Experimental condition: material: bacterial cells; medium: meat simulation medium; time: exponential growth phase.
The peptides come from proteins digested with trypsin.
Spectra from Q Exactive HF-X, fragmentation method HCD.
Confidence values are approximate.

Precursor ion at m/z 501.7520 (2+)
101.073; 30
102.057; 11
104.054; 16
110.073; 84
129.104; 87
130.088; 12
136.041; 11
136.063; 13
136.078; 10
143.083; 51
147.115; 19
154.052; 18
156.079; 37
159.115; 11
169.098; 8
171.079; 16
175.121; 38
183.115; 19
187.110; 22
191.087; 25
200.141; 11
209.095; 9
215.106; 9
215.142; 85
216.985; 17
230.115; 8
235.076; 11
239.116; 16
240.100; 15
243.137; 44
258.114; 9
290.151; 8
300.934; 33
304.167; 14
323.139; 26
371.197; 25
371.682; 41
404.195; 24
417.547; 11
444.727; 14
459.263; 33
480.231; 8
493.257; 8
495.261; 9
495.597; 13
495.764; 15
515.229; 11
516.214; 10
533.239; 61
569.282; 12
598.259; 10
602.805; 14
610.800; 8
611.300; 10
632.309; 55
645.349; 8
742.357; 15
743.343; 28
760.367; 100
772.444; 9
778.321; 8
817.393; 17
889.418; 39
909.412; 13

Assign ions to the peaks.
y1 +R = 175.121 | y2 +D = 290.151 | y3 +N = 404.195 | y4 +E = 533.239 | y5 +V = 632.309 | y6 +Q = 760.367 | y7 +E = 889.418 | b2 +IE = 243.137 | b3 +Q = 371.197 | y4-H2O = 515.229 | y4-NH3 = 516.214 | y4-H2O++ = 258.114 | y6-H2O = 742.357 | y6-NH3 = 743.343 | y6-H2O++ = 371.682 | a2 = 215.142 | Imm-Q = 101.073 | Imm-E = 102.057

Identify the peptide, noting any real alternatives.
IEQVENDR, 99%

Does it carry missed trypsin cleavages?
None were missed.